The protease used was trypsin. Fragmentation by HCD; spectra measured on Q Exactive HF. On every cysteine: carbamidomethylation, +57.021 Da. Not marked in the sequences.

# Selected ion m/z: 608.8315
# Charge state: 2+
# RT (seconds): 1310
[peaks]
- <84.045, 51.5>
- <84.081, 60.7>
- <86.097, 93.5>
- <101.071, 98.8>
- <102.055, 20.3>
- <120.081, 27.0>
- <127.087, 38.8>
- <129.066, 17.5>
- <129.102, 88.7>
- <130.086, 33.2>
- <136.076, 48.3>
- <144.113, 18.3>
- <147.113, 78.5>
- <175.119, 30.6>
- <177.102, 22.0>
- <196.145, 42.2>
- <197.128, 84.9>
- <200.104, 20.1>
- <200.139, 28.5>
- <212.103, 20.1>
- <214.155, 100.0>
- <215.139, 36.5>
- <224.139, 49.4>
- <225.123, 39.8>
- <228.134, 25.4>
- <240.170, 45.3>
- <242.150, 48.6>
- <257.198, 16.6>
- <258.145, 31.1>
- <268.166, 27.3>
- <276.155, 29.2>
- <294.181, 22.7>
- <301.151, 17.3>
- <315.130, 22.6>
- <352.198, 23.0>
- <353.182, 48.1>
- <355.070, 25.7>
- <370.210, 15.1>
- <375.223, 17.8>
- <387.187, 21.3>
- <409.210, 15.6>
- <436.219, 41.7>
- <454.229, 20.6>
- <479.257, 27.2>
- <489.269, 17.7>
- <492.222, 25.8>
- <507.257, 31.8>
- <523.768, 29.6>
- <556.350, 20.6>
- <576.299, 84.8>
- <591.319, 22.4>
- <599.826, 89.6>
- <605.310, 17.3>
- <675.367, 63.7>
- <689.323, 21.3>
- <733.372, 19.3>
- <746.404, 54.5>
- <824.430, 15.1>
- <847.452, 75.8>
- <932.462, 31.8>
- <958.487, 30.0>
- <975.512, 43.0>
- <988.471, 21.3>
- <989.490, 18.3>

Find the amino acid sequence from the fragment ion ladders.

A precursor at m/z 608.8315 with charge 2+ means a neutral mass of 1215.648 Da.

Reading from the C-terminal end, the y series starts at water plus a proton (19.018):
y1 147.113: +128.095 = K
y2 276.155: +129.042 = E
y3 375.223: +99.068 = V
y4 489.269: +114.046 = N
y5 576.299: +87.030 = S
y6 675.367: +99.068 = V
y7 746.404: +71.037 = A
y8 847.452: +101.048 = T
y9 975.512: +128.060 = Q
Between the last y ion and the whole peptide (MH+): 241.14 = tentatively L/I + Q, order unknown

b series (read from the N-terminus; start 1.007, a proton):
b2 242.150: +241.143 = tentatively L/I + Q, order unknown
b3 370.210: +128.060 = Q

Reading, N- to C-terminus: <gap 241.143>QTAVSNVEK (unresolved stretches are given as masses).

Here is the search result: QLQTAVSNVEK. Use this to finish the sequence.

QL accounts for the 241.143 gap (calc. 241.143).
The whole peptide comes to 1215.646 Da, against 1215.648 measured.

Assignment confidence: very strong, 99%
Identified fragments: [(84.045, "E-H2O immonium"), (84.081, "K-NH3 immonium"), (86.097, "L/I immonium"), (101.071, "a1"), (102.055, "E immonium"), (129.102, "y1-H2O"), (130.086, "y1-NH3"), (147.113, "y1"), (214.155, "a2"), (224.139, "b2-H2O"), (225.123, "b2-NH3"), (242.150, "b2"), (258.145, "y2-H2O"), (276.155, "y2"), (301.151, "QTA internal"), (352.198, "b3-H2O"), (353.182, "b3-NH3"), (370.210, "b3"), (375.223, "y3"), (454.229, "b4-NH3"), (479.257, "y9-H2O^2"), (489.269, "y4"), (576.299, "y5"), (599.826, "precursor-H2O^2"), (675.367, "y6"), (746.404, "y7"), (824.430, "b8-H2O"), (847.452, "y8"), (958.487, "y9-NH3"), (975.512, "y9")]